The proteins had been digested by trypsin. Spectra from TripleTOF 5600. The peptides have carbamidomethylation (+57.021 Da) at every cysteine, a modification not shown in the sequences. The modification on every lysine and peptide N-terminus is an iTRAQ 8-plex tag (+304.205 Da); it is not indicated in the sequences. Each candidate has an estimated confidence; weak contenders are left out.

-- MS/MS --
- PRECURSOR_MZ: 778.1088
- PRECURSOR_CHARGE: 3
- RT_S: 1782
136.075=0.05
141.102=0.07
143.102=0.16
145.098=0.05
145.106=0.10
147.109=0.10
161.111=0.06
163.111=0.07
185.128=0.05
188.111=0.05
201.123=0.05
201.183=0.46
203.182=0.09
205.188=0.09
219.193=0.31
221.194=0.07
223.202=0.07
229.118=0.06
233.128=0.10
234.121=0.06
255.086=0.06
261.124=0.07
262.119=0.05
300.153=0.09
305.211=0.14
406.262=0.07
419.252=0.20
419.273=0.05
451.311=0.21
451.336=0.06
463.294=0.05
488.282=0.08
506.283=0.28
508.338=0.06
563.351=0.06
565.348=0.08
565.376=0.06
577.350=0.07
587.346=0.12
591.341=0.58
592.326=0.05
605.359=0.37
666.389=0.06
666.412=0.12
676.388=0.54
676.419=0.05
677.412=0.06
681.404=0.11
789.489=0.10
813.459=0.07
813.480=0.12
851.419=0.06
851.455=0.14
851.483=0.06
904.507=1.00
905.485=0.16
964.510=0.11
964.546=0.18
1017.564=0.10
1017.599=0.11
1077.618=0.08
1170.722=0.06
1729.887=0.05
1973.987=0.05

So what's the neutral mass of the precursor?
Computed: 2331.305 Da. Method: (m/z − 1.00728) × 3.

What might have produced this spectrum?
TGQPYILQTNVFTGGK - high

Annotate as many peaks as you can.
451.311 = y_1, 508.338 = y_2, 666.412 = y_4, 813.480 = y_5, 406.262 = b_1, 591.341 = b_3, 851.455 = b_5, 964.546 = b_6, 1077.618 = b_7, 676.388 = y_10-NH3^2, 563.351 = a_3, 136.075 = imm Y, 305.211 = tag ion